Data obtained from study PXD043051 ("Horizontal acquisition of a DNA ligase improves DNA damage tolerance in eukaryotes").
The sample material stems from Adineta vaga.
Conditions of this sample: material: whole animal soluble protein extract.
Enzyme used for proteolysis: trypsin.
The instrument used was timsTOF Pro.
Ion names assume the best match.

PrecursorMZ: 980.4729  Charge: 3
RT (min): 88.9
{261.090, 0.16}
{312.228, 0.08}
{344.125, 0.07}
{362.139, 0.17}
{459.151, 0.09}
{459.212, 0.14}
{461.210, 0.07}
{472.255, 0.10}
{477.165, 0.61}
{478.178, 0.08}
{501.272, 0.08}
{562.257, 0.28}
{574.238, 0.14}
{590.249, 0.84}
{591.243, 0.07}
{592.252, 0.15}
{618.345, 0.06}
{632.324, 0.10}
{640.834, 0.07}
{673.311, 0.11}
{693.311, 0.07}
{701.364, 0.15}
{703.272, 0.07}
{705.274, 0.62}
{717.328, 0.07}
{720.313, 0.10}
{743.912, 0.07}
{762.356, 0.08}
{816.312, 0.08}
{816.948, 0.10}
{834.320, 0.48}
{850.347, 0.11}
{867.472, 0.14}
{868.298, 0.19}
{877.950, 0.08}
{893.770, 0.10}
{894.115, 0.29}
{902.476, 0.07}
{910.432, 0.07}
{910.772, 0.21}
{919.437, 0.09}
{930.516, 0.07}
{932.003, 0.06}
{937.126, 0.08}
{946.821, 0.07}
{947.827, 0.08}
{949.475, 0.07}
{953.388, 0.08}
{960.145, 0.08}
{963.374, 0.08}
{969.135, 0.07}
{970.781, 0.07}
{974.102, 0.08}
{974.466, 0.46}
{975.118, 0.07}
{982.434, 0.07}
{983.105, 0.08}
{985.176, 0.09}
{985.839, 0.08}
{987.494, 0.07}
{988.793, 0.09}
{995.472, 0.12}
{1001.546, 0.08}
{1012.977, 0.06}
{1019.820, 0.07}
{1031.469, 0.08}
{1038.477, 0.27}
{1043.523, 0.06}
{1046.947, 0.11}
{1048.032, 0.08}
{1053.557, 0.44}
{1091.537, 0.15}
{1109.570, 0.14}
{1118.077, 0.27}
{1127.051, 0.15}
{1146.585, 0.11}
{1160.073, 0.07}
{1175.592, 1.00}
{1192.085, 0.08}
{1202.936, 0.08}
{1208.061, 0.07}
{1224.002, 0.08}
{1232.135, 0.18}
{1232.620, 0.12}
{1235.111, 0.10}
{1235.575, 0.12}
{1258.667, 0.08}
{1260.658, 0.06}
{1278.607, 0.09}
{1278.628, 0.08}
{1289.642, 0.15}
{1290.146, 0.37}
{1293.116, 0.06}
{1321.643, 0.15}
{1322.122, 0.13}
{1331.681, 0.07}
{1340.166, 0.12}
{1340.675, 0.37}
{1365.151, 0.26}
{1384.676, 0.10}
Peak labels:
618.345,y_5
902.476,y_7 +FH
1001.546,y_8 +V
501.272,y_8++
1258.667,y_11 +GSI
816.948,y_14++ +FQV
867.472,y_15++ +T
1053.557,y_18++ +FPQ
1118.077,y_19++ +E
1175.592,y_20++ +D
1232.135,y_21++ +I
1289.642,y_22++ +D
1340.166,y_23++ +T
261.090,b_2 +ME
362.139,b_3 +T
477.165,b_4 +D
590.249,b_5 +I
705.274,b_6 +D
834.320,b_7 +E
1109.570,y_19-NH3++
344.125,b_3-H2O
459.151,b_4-H2O
816.312,b_7-H2O
963.374,b_8-H2O
562.257,a_5
974.466,parent-H2O+++
459.212,internal-ETDI
701.364,internal-PQTFQV
1290.146,y_22++ 13C
1340.675,y_23++ 13C
Best hit: METDIDEFPQTFQVGSIVFHTE(me)NLK
ID confidence: 0.80